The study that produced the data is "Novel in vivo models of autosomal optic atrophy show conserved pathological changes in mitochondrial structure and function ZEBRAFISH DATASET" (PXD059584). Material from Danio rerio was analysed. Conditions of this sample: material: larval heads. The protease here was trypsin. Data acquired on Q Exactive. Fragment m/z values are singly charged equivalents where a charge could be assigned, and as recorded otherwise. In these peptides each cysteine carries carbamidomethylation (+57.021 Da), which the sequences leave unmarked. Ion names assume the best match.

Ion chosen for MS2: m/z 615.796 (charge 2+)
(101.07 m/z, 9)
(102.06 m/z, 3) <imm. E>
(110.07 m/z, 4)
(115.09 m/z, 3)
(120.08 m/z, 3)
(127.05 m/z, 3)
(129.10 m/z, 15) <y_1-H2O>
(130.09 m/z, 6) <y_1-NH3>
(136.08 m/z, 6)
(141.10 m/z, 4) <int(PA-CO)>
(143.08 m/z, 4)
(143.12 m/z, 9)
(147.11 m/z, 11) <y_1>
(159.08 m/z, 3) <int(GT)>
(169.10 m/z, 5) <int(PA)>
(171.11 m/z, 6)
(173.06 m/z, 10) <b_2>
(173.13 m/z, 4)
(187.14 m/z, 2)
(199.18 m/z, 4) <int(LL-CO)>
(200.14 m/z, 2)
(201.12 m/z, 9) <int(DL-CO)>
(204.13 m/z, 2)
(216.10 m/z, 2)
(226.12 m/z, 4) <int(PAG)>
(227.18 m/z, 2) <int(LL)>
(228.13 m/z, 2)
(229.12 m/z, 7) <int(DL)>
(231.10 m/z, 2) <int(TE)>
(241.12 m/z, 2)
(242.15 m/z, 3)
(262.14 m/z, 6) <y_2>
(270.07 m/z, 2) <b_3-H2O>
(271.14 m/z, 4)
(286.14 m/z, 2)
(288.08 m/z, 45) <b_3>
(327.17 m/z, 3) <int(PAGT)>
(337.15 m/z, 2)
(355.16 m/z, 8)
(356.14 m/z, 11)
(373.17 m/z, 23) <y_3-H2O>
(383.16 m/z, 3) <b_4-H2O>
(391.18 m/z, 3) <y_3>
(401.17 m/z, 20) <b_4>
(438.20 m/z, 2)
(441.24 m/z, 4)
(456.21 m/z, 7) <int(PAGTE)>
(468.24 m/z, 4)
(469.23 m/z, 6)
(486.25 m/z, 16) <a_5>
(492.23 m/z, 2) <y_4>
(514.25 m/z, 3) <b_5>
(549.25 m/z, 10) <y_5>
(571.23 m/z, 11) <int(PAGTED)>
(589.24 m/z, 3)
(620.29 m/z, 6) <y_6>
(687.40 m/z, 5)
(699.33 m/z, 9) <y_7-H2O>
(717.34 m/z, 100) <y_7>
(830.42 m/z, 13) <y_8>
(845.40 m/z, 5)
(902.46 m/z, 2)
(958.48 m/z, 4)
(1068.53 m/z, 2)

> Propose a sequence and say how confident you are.
GDDLLPAGTEDK, very strong

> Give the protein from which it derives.
Eukaryotic Translation initiation factor 1B (eif1b, Q7ZW93), residues 19 to 30.

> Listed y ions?
y1, y2, y3, y4, y5, y6, y7 and y8.

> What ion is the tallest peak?
m/z 717.34 corresponds to y_7, i.e. the last 7 residues (PAGTEDK), charge 1+.

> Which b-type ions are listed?
b2, b3, b4 and b5.